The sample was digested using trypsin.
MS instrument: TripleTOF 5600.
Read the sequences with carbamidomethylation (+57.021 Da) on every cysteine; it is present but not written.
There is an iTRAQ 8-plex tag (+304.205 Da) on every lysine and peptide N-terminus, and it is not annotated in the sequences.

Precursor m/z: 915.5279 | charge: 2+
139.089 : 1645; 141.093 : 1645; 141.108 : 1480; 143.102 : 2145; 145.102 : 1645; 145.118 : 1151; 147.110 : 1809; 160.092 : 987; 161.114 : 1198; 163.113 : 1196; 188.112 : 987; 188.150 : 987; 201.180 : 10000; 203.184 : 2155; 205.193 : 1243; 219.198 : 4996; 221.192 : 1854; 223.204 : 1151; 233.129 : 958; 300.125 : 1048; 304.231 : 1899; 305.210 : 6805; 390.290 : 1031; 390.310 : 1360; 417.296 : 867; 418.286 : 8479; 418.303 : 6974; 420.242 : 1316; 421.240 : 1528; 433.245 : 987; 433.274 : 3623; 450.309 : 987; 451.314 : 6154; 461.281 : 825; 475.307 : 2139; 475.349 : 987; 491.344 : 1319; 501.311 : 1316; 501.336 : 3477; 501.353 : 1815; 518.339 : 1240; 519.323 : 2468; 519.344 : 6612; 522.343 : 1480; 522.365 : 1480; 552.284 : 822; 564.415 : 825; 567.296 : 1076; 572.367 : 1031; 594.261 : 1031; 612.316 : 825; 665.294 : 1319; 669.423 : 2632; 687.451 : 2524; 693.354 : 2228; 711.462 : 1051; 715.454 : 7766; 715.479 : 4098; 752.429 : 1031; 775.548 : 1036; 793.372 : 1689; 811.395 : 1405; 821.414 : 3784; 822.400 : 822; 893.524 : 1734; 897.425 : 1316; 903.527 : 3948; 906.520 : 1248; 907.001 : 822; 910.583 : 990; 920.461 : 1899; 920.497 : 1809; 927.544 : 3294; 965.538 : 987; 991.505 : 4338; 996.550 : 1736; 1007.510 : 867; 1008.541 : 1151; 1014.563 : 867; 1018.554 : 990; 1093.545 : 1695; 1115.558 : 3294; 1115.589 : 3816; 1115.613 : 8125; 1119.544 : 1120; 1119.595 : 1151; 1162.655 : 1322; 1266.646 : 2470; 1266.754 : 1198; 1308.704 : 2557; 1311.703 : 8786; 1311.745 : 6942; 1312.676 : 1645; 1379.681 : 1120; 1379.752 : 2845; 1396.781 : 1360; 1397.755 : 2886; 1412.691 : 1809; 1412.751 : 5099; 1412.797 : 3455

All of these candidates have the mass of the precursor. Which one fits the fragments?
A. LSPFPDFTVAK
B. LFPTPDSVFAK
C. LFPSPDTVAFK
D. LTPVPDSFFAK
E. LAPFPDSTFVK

D, sequence LTPVPDSFFAK.

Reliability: 99%
Marked peaks:
418.303 b1
451.314 y1
491.344 a2
501.336 b2-H2O
519.344 b2
522.365 y2
665.294 internal PDSFFA
669.423 y3
715.454 b4
903.527 y5
906.520 parent-H2O 2+
927.544 b6
996.550 b7-H2O
1014.563 b7
1018.554 y6
1115.613 y7
1308.704 b9
1311.745 y9
1379.752 b10
1412.751 y10